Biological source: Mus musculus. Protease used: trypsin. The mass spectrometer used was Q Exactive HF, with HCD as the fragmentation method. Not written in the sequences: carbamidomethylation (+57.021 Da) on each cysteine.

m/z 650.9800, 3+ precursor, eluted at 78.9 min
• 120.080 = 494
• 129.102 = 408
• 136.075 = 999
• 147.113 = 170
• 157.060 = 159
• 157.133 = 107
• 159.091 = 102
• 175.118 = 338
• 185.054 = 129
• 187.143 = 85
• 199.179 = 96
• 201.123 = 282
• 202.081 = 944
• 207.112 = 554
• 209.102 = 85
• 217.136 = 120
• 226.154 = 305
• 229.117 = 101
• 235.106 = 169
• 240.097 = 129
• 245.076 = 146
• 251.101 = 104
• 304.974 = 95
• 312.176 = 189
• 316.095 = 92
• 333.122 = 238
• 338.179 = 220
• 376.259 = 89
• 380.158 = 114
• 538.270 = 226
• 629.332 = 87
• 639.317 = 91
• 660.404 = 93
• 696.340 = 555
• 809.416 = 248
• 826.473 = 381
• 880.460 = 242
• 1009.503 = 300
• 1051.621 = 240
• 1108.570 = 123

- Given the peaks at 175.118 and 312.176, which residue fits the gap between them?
  They sit 137.058 apart, and that matches histidine (H) (residue mass 137.059).

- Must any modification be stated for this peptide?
  No, nothing to report.

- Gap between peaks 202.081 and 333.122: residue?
  Measured gap 131.041 versus residue mass 131.040: a match to methionine (M).

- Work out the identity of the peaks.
  y1 = 175.118; y2 = 312.176; y4 = 538.270; y5 = 639.317; y6 = 696.340; y7 = 809.416; y8 = 880.460; y9 = 1009.503; y10 = 1108.570; b2 = 202.081; b3 = 333.122; b2-NH3 = 185.054; b3-NH3 = 316.095; int(VE-CO) = 201.123; int(FS-CO) = 207.112; int(VE) = 229.117; int(FS) = 235.106; int(SY) = 251.101; imm. F = 120.080; imm. Y = 136.075

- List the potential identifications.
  {"SNMIFSYVEAIGTPEHR": 0.99}